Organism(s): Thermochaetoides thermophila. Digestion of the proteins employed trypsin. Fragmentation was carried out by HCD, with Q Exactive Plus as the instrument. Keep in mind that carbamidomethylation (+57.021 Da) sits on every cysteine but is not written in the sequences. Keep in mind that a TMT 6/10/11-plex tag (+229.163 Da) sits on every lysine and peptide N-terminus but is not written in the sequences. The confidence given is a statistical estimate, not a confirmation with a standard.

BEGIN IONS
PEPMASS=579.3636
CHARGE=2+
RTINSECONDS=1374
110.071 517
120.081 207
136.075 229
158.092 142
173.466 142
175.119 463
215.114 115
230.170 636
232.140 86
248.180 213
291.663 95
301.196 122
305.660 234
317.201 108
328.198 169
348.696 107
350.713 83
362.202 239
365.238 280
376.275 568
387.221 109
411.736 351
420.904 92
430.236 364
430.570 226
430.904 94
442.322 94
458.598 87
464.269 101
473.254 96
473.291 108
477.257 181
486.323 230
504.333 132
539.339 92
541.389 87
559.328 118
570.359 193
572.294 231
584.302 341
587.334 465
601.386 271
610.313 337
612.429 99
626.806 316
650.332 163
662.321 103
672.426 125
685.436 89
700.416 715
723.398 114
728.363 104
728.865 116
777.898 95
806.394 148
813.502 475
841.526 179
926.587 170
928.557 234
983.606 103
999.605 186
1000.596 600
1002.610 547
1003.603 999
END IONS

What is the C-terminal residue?
Arginine (R).

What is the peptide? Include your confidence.
1) SGVNLILGR, high, 99%

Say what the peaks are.
700.416: b_5; 230.170: whole tag; 813.502: b_6; 587.334: b_4; 175.119: y_1; 570.359: precursor-H2O^2; 841.526: y_8; 926.587: b_7; 328.198: y_3-NH3; 158.092: y_1-NH3; 672.426: a_5; 215.114: y_2-NH3; 473.291: b_3; 317.201: b_1; 983.606: b_8; 685.436: y_6; 232.140: y_2

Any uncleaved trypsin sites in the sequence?
No site was missed.

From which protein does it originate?
SET domain-containing protein (CTHT_0055420, G0SC03, Chaetomium thermophilum), residues 236 to 244.